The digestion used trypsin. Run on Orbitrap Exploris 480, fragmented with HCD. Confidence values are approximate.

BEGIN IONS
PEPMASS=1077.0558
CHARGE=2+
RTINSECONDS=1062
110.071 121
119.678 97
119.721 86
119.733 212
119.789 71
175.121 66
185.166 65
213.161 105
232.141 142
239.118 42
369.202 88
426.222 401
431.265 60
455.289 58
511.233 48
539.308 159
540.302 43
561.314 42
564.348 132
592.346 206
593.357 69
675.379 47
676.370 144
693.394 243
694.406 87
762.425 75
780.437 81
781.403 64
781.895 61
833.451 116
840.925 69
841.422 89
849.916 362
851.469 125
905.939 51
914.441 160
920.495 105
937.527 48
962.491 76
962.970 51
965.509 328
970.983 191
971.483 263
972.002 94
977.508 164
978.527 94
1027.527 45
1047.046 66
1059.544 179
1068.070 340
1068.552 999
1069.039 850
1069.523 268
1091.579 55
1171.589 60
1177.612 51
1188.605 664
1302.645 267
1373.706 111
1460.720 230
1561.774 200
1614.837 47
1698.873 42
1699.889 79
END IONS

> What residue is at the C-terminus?
Arginine, i.e. R.

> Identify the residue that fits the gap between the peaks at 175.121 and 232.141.
Observed 57.020, residue mass 57.021, matched to glycine (G).

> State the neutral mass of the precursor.
Applying (m/z − 1.00728) × 2 yields 2152.097 Da.

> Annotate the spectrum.
Imm-H	110.071
y1	175.121
a2	185.166
b2	213.161
y2	232.141
y3	369.202
y4	426.222
b4	455.289
y5	539.308
b5	592.346
b6-H2O	675.379
y6	676.370
b6	693.394
b7-H2O	762.425
b7	780.437
y15²⁺	781.403
b8-H2O	833.451
y16-H2O²⁺	840.925
y16-H2O²⁺ isotope	841.422
y16²⁺	849.916
b8	851.469
y17-NH3²⁺	905.939
y17²⁺	914.441
y8	920.495
b9	965.509
y18²⁺	970.983
y18²⁺ isotope	971.483
y9	977.508
y19²⁺	1027.527
p-H2O²⁺	1068.070
p-NH3²⁺	1068.552
y11-NH3	1171.589
y11	1188.605
y12	1302.645
y13	1373.706
y14	1460.720
y15	1561.774
b15	1614.837

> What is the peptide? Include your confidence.
VILEHTSANPNGPFHIGHGR
Est. probability: 0.99
Also possible: none

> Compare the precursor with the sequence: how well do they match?
The error is +2.1 ppm relative to the theoretical m/z of 1077.0536.

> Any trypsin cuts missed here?
There are none.

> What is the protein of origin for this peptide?
Arginine--tRNA ligase (argS, Q6LYG5, Methanococcus maripaludis), residues 114 to 133.

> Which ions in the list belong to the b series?
b2, b4, b5, b6, b7, b8, b9 and b15.